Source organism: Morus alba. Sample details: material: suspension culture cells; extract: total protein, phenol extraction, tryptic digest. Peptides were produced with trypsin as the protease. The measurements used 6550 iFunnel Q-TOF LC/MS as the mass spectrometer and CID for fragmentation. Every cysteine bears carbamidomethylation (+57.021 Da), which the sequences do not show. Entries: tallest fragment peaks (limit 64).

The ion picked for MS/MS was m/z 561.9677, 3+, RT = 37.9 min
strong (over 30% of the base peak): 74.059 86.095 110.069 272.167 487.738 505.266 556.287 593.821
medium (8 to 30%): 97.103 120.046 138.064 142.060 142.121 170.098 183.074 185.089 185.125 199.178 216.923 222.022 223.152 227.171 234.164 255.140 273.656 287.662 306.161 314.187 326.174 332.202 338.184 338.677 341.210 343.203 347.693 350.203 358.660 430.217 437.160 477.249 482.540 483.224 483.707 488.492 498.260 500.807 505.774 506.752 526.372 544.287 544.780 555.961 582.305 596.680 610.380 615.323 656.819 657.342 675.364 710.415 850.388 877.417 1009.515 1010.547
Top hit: HIVSHTPSDLVPEPR
Probability correct: 0.98
Close rivals: none in contention
Modifications: none
Calculated monoisotopic mass: 1682.8740 Da
Bonds covered: 7 of 14
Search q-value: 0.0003
Protein match: Heterodimeric geranylgeranyl pyrophosphate synthase small subunit (L484_001146, W9RIP4)
Order not fixed by the main ion series: H1-H5, P7-S8, P12-E13, P14-R15
Marked peaks: 272.167 = y2, 498.260 = y4, 710.415 = y6, 1009.515 = y9, 505.266 = y9++, 287.662 = b5++, 675.364 = b6, 338.184 = b6++, 430.217 = b8++, 487.738 = b9++, 544.287 = b10++, 593.821 = b11++, 615.323 = y11-H2O++, 332.202 = b3-H2O, 657.342 = b6-H2O, 223.152 = a2, 555.961 = precursor-H2O+++, 556.287 = precursor-NH3+++, 74.059 = immonium T, 86.095 = immonium L/I, 110.069 = immonium H